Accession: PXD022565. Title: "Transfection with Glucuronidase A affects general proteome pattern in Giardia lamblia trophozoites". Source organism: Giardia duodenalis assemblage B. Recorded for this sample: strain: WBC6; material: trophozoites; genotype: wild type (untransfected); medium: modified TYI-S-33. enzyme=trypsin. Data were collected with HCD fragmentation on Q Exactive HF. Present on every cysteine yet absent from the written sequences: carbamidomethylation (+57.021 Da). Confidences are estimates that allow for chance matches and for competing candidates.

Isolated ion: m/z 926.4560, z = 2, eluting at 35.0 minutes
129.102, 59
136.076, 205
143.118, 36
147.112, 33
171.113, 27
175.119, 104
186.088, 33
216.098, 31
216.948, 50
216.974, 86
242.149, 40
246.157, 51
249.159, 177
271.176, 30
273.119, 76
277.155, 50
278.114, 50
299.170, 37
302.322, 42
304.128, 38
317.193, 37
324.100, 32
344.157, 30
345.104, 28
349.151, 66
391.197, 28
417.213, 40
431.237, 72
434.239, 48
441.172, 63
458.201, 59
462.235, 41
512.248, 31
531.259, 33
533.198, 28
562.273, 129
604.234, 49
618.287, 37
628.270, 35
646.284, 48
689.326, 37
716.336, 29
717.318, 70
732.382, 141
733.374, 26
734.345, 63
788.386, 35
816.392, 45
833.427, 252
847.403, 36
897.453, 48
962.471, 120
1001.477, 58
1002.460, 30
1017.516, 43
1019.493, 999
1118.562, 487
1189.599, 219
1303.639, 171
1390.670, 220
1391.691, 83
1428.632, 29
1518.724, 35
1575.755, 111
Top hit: LYGGASNAVGETGLMNAAR, confident, 99%
Elemental formula: C77H126N24O27S
Share of listed intensity explained: 58%
Bond coverage: 14 of 18
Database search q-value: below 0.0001
Protein: Protein 21.1 (QR46_0672, A0A132NZ59)
Measured neutral mass: 1850.897 Da
Order not fixed by the main ion series: L1-Y2, V9-G10, E11-T12, G13-L14
Ions assigned: [(1118.562, "y11"), (1390.670, "y14"), (1189.599, "y12"), (136.076, "imm. Y"), (249.159, "a2"), (1303.639, "y13"), (732.382, "y7"), (562.273, "y5"), (962.471, "y9"), (1575.755, "y17"), (175.119, "y1"), (273.119, "internal ASN"), (431.237, "y4"), (717.318, "b8-NH3"), (349.151, "internal YGGA"), (734.345, "b8"), (1001.477, "b11-H2O"), (246.157, "y2"), (277.155, "b2"), (278.114, "internal YGG"), (646.284, "b7-NH3"), (434.239, "a5"), (816.392, "b9-NH3"), (462.235, "b5"), (317.193, "y3"), (143.118, "internal AV-CO"), (788.386, "y17++"), (1518.724, "y16"), (186.088, "internal NA"), (531.259, "b6-H2O"), (216.098, "internal GAS"), (1002.460, "b11-NH3"), (344.157, "internal ASNA"), (716.336, "b8-H2O"), (391.197, "b4"), (171.113, "internal AV")]